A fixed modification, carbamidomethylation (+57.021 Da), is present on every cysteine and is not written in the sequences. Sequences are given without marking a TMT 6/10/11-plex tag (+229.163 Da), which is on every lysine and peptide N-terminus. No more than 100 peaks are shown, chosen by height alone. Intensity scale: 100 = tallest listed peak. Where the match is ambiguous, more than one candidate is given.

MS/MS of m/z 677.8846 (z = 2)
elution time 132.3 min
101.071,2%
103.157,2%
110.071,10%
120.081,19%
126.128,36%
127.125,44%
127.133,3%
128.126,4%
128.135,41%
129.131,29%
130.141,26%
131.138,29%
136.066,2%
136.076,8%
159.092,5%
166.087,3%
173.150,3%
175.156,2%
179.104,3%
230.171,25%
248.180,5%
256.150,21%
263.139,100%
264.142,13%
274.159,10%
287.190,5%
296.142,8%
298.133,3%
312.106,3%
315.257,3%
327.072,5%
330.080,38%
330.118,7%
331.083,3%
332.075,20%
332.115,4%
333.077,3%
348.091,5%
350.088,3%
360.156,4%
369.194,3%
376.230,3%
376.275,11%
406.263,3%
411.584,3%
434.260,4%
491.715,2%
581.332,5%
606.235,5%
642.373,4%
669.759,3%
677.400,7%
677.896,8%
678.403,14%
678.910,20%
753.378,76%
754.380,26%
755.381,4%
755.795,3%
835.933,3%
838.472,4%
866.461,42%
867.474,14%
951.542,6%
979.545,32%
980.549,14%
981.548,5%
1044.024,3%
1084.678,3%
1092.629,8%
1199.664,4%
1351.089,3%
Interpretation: GFFGDLLLPF
Confidence: 99%
Mods: only the fixed ones
Elemental formula: C66[13C]4H100N11[15N]O15
Mass error: +0.8 ppm
Backbone bonds with an ion: 8 of 9
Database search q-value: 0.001
Protein match: Platelet glycoprotein Ib alpha chain (GP1BA, Q28256)
Position in protein: 206-215
Peptide ends: one end was not made by the enzyme
Residues the ladder does not order: G4-D5
Labelled peaks: 166.087 y1 | 263.139 y2 | 287.190 b1 | 434.260 b2 | 581.332 b3 | 753.378 b5 | 866.461 b6 | 979.545 b7 | 1092.629 b8 | 406.263 a2 | 838.472 a6 | 120.081 F immonium | 230.171 cleaved tag | 126.128 reporter ion | 127.125 reporter ion | 127.133 reporter ion | 128.126 reporter ion | 128.135 reporter ion | 129.131 reporter ion | 130.141 reporter ion | 131.138 reporter ion | 264.142 y2 isotope | 754.380 b5 isotope | 755.381 b5 2nd isotope | 980.549 b7 isotope | 981.548 b7 2nd isotope

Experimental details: Species sampled: Canis lupus. The sample: material: serum. Protease: trypsin. Note that the instrument was Q Exactive.